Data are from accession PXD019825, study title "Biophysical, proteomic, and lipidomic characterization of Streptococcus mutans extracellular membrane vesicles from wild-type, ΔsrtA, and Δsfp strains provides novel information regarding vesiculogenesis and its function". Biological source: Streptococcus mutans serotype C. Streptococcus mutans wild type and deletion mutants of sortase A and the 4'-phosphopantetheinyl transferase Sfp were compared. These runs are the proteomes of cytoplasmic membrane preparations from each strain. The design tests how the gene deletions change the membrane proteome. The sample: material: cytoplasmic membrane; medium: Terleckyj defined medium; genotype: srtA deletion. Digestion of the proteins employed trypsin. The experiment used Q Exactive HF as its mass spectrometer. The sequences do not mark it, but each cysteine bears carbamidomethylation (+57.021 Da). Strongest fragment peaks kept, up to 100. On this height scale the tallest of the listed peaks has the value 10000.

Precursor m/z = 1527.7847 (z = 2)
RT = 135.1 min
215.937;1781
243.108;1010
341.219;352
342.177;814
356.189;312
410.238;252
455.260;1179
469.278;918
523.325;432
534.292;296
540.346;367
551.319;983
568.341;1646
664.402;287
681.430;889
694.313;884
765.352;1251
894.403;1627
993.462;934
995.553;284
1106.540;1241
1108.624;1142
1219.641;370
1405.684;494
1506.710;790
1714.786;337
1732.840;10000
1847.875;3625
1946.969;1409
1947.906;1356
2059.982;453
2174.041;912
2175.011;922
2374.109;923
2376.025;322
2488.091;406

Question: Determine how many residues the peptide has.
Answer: It contains 28 residues.

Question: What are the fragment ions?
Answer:
- int NQ, 243.108
- b3, 341.219
- int NQV, 342.177
- int LNQ, 356.189
- int LNQV, 455.260
- b4, 469.278
- a5, 540.346
- b5-NH3, 551.319
- b5, 568.341
- b6-NH3, 664.402
- b6, 681.430
- y6, 694.313
- y7, 765.352
- y8, 894.403
- y9, 993.462
- b9, 995.553
- y10, 1106.540
- b10, 1108.624
- y11, 1219.641
- y13, 1405.684
- y16, 1732.840
- y17, 1847.875
- y18, 1946.969
- y19, 2059.982
- y20, 2174.041
- y22, 2374.109

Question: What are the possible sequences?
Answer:
1. LLNQVIAENLVDPETGEILVEAGTEMTR (99%)

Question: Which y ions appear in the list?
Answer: y6, y7, y8, y9, y10, y11, y13, y16, y17, y18, y19, y20 and y22.

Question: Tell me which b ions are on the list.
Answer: b3, b4, b5, b6, b9 and b10.

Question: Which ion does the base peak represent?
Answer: Ion: y16. m/z: 1732.840. Corresponds to the last 16 residues (PETGEILVEAGTEMTR), charge 1+.

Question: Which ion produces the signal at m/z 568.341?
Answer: m/z 568.341, ion b5, the first 5 residues (LLNQV), charge 1+.